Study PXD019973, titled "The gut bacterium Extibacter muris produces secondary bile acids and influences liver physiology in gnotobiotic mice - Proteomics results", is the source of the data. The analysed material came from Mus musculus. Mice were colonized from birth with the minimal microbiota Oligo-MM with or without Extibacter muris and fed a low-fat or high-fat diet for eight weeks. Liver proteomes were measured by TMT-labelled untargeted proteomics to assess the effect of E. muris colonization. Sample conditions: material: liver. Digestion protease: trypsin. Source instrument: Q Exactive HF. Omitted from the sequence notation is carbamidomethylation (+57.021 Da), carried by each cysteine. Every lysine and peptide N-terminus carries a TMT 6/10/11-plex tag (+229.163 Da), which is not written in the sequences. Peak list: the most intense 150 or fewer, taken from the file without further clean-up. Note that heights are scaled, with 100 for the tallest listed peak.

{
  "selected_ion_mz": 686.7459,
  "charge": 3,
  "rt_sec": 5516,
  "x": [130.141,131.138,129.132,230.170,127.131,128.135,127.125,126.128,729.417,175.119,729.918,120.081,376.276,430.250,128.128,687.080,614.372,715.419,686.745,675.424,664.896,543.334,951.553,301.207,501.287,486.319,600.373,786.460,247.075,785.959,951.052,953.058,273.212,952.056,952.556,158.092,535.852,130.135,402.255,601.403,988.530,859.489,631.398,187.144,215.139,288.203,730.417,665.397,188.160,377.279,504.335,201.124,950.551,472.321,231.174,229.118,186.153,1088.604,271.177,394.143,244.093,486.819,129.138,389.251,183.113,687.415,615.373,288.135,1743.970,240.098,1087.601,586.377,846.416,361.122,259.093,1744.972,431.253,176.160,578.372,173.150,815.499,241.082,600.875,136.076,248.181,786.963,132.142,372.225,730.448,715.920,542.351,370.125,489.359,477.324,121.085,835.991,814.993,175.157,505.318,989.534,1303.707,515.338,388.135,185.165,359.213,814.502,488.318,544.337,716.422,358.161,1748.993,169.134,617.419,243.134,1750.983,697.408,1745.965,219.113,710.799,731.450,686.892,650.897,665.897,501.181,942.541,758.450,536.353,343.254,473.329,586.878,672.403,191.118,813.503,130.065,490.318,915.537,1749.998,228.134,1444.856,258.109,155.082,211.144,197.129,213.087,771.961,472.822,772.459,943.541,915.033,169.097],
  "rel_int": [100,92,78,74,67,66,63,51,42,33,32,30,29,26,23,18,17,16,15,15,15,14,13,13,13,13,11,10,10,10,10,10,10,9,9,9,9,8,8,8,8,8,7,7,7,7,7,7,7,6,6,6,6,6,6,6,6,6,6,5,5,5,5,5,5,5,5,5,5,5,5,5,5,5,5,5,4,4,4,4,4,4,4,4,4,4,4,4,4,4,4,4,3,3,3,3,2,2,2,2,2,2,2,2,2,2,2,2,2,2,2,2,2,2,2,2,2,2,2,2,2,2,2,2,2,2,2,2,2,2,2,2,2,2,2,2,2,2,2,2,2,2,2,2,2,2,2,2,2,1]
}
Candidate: AELAKVEEEIVTLR
Conf.: 0.99
Lower-ranked matches: -
PTMs: only the fixed ones
Elemental formula: C86[13C]8H162N20[15N]2O28
Monoisotopic mass: 2057.2138 Da
Precursor error: +1.0 ppm
Explained intensity: 77%
From protein: Tumor protein D54 (Tpd52l2, Q9CYZ2)
Species: Mus musculus
Stretches of unproven order: none
Matched peaks: 126.13 tag reporter, 127.13 tag reporter, 127.13 tag reporter, 128.13 tag reporter, 128.14 tag reporter, 129.13 tag reporter, 129.14 tag reporter, 130.14 tag reporter, 130.14 tag reporter, 131.14 tag reporter, 132.14 tag reporter M+1, 158.09 y1-NH3, 175.12 y1, 183.11 int. VT-H2O, 187.14 int. TL-CO, 197.13 int. TL-H2O, 201.12 int. VT, 215.14 int. TL, 229.12 int. VE, 230.17 whole tag, 231.17 whole tag M+1, 241.08 int. EE-H2O, 243.13 int. EL, 259.09 int. EE, 271.18 y2-NH3, 273.21 a1, 288.20 y2, 301.21 b1, 358.16 int. VEE, 370.13 int. EEE-H2O, 372.23 y3-NH3, 388.14 int. EEE, 389.25 y3, 402.26 a2, 430.25 b2, 431.25 b2 M+1, 486.32 b5++, 486.82 b5++ M+1, 488.32 y4, 515.34 a3, 535.85 b6++, 536.35 b6++ M+1, 543.33 b3, 544.34 b3 M+1, 586.38 a4, 600.37 b7++, 600.88 b7++ M+1, 601.40 y5, 614.37 b4, 615.37 b4 M+1, 664.90 b8++, 665.40 b8++ M+1, 665.90 b8++ M+2, 686.75 parent+++, 687.08 parent+++ M+1, 687.42 parent+++ M+2, 715.42 int. KVEE, 716.42 int. KVEE M+1, 729.42 b9++, 729.92 b9++ M+1, 730.42 b9++ M+2, 730.45 y6, 731.45 y6 M+1, 758.45 y11++, 785.96 b10++, 786.46 b10++ M+1, 786.96 b10++ M+2, 814.99 y12++, 815.50 y12++ M+1, 859.49 y7, 988.53 y8, 989.53 y8 M+1, 1087.60 y9, 1088.60 y9 M+1, 1444.86 y10